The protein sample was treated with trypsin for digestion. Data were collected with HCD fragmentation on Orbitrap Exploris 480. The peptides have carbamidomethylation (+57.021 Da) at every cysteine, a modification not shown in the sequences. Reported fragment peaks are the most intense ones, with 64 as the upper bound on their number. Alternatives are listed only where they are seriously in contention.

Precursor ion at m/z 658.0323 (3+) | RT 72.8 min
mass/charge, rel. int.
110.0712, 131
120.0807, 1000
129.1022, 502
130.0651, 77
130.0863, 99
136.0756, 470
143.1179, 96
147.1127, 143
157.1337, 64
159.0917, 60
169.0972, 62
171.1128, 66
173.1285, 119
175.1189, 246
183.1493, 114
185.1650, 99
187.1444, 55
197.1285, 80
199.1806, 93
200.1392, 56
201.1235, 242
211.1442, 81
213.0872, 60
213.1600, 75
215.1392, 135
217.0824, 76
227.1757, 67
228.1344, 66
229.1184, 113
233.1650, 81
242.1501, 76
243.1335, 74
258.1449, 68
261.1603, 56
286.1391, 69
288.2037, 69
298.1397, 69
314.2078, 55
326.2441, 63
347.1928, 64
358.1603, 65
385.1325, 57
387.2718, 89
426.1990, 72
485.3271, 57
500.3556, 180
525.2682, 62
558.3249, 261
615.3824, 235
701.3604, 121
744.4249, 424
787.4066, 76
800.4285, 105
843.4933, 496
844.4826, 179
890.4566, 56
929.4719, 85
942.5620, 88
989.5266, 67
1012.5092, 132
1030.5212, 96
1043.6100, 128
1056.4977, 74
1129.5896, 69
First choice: KFPAEQVETVVEDIVIR [99%]
Chemical formula: C89H146N22O28
Mass error: +3.7 ppm
Cleavages seen: 11 of 16
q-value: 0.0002
Observed mass: 1971.075 Da
Termini: one end was not made by the enzyme
Stretches of unproven order: K1-Q6
Ion assignments: 120.0807 = Imm-F, 843.4933 = y7, 744.4249 = y6, 175.1189 = y1, 201.1235 = int. TV, 615.3824 = y5, 500.3556 = y4, 1012.5092 = b9-H2O, 1043.6100 = y9, 701.3604 = b6, 173.1285 = int. TV-CO, 229.1184 = int. VE, 800.4285 = b7, 185.1650 = int. IV-CO, 1030.5212 = b9, 387.2718 = y3, 942.5620 = y8, 929.4719 = b8, 213.1600 = int. IV, 426.1990 = int. PAEQ, 288.2037 = y2, 1129.5896 = b10, 298.1397 = int. PAE, 228.1344 = int. QV, 358.1603 = int. EDI, 326.2441 = int. IVI, 169.0972 = int. PA, 525.2682 = int. PAEQV, 200.1392 = int. QV-CO